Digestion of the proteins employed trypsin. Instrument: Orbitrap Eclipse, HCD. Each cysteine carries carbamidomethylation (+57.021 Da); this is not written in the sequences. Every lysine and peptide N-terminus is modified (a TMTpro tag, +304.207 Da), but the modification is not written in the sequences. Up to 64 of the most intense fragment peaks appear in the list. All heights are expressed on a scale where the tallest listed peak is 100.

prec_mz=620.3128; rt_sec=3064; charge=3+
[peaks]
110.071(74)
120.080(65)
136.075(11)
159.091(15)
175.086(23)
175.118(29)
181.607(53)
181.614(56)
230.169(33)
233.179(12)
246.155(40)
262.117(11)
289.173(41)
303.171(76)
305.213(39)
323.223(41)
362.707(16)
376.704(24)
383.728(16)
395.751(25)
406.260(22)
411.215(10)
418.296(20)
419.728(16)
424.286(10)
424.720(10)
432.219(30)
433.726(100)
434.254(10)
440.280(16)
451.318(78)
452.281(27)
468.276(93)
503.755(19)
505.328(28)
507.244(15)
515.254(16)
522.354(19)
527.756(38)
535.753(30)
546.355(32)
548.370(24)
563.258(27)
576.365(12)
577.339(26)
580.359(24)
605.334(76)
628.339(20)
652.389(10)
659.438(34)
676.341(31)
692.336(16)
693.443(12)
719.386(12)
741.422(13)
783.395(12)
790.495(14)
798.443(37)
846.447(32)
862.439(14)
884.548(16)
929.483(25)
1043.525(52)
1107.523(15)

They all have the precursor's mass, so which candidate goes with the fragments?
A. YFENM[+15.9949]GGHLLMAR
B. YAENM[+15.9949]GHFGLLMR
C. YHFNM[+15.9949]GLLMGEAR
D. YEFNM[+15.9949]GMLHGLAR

Final answer: C, YHFNM[+15.9949]GLLMGEAR. In terms of matched b and y ions, the counts are 3 for A, 2 for B, 14 for C and 3 for D.

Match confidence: near certain, 98%
Identified fragments: 110.071 immonium H, 120.080 immonium F, 136.075 immonium Y, 175.118 y1, 246.155 y2, 262.117 int FN, 303.171 b2(2+), 305.213 cleaved tag, 376.704 b3(2+), 424.720 b4-H2O(2+), 432.219 y4, 433.726 b4(2+), 440.280 a1, 468.276 b1, 507.244 b5(2+), 535.753 b6(2+), 563.258 y5, 577.339 a2, 605.334 b2, 676.341 y6, 846.447 y8, 929.483 y9-CH4SO, 1043.525 y10-CH4SO, 1107.523 y10
Looks chimeric with: LQLPGAPSPLEK, 3+, precursor 620.05. Ions: 451.318 y1, 546.355 b2, 580.359 y2, 659.438 b3, 693.443 y3, 790.495 y4, 884.548 b6